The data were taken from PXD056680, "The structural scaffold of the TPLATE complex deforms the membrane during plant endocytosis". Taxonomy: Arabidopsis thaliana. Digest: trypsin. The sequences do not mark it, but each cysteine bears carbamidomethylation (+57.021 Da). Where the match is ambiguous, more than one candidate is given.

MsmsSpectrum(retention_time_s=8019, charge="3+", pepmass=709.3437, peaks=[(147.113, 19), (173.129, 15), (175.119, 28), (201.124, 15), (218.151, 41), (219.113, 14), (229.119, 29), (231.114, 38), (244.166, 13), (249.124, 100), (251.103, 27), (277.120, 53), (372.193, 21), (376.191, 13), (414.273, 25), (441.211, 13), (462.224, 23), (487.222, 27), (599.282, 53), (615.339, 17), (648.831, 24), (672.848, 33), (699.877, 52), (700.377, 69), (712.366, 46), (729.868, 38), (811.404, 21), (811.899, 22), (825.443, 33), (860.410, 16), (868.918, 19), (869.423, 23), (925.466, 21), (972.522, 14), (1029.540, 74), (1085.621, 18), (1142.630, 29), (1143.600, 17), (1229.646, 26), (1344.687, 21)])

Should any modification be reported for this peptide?
Yes, as follows: deamidation on N7.

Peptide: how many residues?
It has 18 residues.

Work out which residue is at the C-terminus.
Lysine [K].

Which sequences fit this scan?
EFLDYNN[Deamidated]SIGFIIHEDAK
Conf.: 0.98

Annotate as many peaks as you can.
147.11 -> y1 | 201.12 -> y2-NH3 | 218.15 -> y2 | 229.12 -> int LD | 249.12 -> a2 | 277.12 -> b2 | 372.19 -> b3-H2O | 376.19 -> int FLD | 462.22 -> y4 | 487.22 -> b4-H2O | 599.28 -> y5 | 615.34 -> y11++ | 672.85 -> y12++ | 712.37 -> y6 | 729.87 -> y13++ | 811.40 -> y14++ | 811.90 -> y14++ iso1 | 825.44 -> y7 | 860.41 -> y15-NH3++ | 868.92 -> y15++ | 869.42 -> y15++ iso1 | 925.47 -> y16++ | 972.52 -> y8 | 1029.54 -> y9 | 1142.63 -> y10 | 1229.65 -> y11 | 1344.69 -> y12

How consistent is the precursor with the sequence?
Expected m/z 709.3407; deviation +4.2 ppm.

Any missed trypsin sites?
No, none.

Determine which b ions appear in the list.
b2.

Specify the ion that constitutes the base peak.
m/z 249.124, ion a2, the first 2 residues (EF), charge 1+, minus CO.